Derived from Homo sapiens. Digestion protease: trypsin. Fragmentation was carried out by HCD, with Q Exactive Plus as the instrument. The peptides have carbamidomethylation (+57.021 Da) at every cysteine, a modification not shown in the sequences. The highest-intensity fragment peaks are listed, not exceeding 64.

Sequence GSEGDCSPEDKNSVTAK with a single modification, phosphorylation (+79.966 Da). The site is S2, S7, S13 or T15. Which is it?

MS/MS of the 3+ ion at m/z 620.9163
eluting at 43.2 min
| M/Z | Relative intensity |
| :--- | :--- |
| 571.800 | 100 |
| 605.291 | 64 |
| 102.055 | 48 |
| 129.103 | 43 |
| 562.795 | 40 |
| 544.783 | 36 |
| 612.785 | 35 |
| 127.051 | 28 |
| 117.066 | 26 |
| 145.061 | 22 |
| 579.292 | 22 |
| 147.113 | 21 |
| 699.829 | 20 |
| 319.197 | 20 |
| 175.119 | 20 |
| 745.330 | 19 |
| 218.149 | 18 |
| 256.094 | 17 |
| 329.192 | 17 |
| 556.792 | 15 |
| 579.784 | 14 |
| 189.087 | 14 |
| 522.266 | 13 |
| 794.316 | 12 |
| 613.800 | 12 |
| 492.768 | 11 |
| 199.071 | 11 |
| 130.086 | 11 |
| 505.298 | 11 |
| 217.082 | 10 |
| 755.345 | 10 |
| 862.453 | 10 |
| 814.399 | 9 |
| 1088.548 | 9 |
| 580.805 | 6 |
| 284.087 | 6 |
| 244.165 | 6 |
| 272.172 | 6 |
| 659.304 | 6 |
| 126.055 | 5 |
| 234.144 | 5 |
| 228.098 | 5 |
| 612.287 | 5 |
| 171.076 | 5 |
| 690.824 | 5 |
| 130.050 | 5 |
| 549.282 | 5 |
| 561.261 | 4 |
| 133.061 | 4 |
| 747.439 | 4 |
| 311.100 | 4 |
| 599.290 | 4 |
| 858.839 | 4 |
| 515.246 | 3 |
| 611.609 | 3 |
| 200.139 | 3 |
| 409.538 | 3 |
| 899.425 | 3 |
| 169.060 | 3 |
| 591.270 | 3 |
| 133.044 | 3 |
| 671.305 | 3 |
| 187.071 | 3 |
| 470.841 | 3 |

Take b2 at 145.061, y14^2+ at 794.316 and y15^2+ at 858.839: this evidence fits S7 and not S2. S7 fits y5 at 505.298, y10^2+ at 544.783 and y8 at 862.453; the alternative, S13, fails to. Ion(s) y3 at 319.197, y5 at 505.298 and y10^2+ at 544.783: match for S7, no match for T15. The modification sits at S7, so the peptide is GSEGDCS[Phospho]PEDKNSVTAK.

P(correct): 0.99
Assigned peaks: immonium E 102.055; a2 117.066; b2-H2O 127.051; y1-H2O 129.103; y1-NH3 130.086; immonium C(cam) 133.044; b2 145.061; y1 147.113; y2-H2O 200.139; y2 218.149; b3-H2O 256.094; y3 319.197; y5 505.298; y10^2+ 544.783; y11-H3PO4^2+ 579.292; y12-H3PO4^2+ 659.304; y14-H3PO4^2+ 745.330; y7 747.439; y14^2+ 794.316; y15^2+ 858.839; y8 862.453; y10 1088.548